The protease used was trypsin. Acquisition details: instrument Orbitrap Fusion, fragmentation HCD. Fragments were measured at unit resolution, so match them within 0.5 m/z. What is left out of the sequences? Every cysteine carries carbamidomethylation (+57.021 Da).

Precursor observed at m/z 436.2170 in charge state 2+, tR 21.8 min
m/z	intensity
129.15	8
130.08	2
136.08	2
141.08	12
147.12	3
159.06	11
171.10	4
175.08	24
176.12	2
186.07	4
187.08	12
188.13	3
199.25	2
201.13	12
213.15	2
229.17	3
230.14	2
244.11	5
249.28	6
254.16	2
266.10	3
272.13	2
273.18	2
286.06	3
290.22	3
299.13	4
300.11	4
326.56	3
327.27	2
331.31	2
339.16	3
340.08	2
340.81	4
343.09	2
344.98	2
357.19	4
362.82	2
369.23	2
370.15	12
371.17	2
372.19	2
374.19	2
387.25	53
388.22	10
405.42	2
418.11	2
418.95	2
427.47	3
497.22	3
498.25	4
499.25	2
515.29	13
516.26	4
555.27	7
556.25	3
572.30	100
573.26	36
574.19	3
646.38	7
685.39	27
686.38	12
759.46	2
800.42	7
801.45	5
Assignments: y1 +R at 175.08, y2 +D at 290.22, y3 +P at 387.25, y4 +Q at 515.29, y5 +G at 572.30, y6 +I at 685.39, y7 +D at 800.42, b2 +AD at 187.08, b4 +IG at 357.19, y3-NH3 at 370.15, y4-H2O at 497.22, y4-NH3 at 498.25, y5-NH3 at 555.27, b4-H2O at 339.16, a2 at 159.06, y3-NH3+i at 371.17, y3+i at 388.22, y4+i at 516.26, y5-NH3+i at 556.25, y5+i at 573.26, y6+i at 686.38
Proposed peptide: ADIGQPDR [near certain, 99%]